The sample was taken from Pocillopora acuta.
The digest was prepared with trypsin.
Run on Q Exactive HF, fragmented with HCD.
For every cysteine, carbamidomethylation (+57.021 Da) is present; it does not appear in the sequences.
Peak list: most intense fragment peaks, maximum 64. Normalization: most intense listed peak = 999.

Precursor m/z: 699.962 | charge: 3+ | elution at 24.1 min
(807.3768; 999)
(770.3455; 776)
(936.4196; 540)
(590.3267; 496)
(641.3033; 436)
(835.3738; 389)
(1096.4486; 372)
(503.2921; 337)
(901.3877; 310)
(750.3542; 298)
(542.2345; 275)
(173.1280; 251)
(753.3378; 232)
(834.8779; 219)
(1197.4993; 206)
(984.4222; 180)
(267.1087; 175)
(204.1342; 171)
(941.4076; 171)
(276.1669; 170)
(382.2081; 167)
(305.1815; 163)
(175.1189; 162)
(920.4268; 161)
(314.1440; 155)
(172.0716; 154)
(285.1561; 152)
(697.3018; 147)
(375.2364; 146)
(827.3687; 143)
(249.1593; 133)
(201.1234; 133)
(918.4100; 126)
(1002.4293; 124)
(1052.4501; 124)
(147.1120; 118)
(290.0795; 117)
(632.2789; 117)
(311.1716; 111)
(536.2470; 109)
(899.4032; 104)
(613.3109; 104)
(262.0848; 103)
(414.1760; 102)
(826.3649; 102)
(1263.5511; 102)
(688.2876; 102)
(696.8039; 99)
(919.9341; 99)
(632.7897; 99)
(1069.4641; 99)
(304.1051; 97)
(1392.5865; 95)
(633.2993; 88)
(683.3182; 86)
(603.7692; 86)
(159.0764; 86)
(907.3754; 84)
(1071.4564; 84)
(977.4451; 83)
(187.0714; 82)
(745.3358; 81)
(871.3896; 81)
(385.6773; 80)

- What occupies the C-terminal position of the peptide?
  The residue is arginine (R).

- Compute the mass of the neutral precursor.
  2096.864 Da, obtained as 3 × (m/z − 1.00728).

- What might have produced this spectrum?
  HEFQVEMTCEGCSGAVTR
Certainty: 0.99

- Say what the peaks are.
  y8+	807.3768
b6+	770.3455
y9+	936.4196
y6+	590.3267
b5+	641.3033
y10+	1096.4486
y5+	503.2921
b7+	901.3877
y7+	750.3542
b4+	542.2345
VT-CO internal	173.1280
y11+	1197.4993
b8-H2O+	984.4222
b2+	267.1087
y2+	276.1669
y1+	175.1189
y3+	375.2364
VT internal	201.1234
y9-H2O+	918.4100
b8+	1002.4293
CE internal	290.0795
a5+	613.3109
TC internal	262.0848
b3+	414.1760
EG-CO internal	159.0764
EG internal	187.0714
b6++	385.6773
Probably mixed in: AANGLYIEGHQNGSFCATGK (3+, m/z 698.99): y1+ 147.1120, y2+ 204.1342, y3+ 305.1815, b4+ 314.1440, y5+ 536.2470, y6+ 683.3182, y8+ 827.3687, y9+ 941.4076, y12+ 1263.5511, y13+ 1392.5865